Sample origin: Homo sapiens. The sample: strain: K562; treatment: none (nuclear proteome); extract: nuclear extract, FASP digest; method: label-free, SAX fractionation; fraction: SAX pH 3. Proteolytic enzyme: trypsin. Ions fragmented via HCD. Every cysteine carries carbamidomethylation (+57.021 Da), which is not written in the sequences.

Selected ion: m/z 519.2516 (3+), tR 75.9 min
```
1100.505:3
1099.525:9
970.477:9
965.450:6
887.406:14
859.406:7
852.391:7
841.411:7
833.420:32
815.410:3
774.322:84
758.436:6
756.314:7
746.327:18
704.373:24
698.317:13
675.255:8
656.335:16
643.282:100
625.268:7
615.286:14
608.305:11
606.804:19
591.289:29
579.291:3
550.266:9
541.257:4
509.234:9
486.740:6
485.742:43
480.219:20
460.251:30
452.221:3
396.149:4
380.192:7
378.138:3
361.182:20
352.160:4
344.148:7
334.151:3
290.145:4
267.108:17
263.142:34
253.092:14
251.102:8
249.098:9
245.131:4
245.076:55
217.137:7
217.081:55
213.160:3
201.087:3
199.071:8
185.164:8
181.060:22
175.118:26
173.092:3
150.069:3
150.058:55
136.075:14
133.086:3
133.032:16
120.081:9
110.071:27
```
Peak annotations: 175.118 [y1 +R], 290.145 [y2 +D], 361.182 [y3 +A], 460.251 [y4 +V], 591.289 [y5 +M], 704.373 [y6 +L], 833.420 [y7 +E], 970.477 [y8 +H], 485.742 [y8^2+], 1099.525 [y9 +E], 550.266 [y9^2+], 606.804 [y10^2+ +L], 656.335 [y11^2+ +V], 245.076 [b2 +DE], 344.148 [b3 +V], 965.450 [b8], 815.410 [y7-18], 541.257 [y9-18^2+], 217.081 [a2], 185.164 [int(VL-28)], 213.160 [int(VL)], 217.137 [int(LM-28)], 245.131 [int(LM)], 249.098 [int(EH-18)], 267.108 [int(EH)], 378.138 [int(EHE-18)], 380.192 [int(LEH)], 396.149 [int(EHE)], 509.234 [int(LEHE)], 110.071 [imm(H)]
Putative peptide: DEVLEHELMVADR
How sure: 0.99
Molecular formula: C65H106N18O24S
Theoretical neutral mass: 1554.7348 Da
Cleavages seen: 11 of 12
Source protein: Microspherule protein 1 (MCRS1, Q96EZ8)
Residues: 298-310
Protein's organism: Homo sapiens
Precursor neutral mass: 1554.733 Da